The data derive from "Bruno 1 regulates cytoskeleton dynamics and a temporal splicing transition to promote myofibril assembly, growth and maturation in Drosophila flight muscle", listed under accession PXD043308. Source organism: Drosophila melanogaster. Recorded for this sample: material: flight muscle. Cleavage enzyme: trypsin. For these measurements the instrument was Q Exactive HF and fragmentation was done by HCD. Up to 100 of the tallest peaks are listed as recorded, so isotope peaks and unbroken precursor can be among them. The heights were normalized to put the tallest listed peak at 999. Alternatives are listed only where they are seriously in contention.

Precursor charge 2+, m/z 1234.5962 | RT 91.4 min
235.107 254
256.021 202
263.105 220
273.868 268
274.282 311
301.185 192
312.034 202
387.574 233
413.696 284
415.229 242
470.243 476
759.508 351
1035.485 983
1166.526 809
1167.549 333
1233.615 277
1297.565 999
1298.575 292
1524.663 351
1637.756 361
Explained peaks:
a2 235.11
b2 263.11
y3 301.19
y5 415.23
int VPLC(cam) 470.24
y13 1035.49
y14 1166.53
y15 1297.57
y15+i 1298.58
y17 1524.66
y18 1637.76
First choice: DFVPLC(cam)VLNIMMGGGGSFSAGGPGK - 90%
PTMs: carbamidomethylation on C6
Elemental formula: C108H170N28O32S3
Theoretical neutral mass: 2467.1698 Da
Error: +3.3 ppm
Explained intensity: 68%
Cleavages seen: 8 of 24
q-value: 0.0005
Protein match: Mitochondrial-processing peptidase subunit alpha (Mppa, Q7K3W2)
Residues whose order the peaks leave open: D1-F2, V3-V7, N9-I10, G13-A20, P23-K25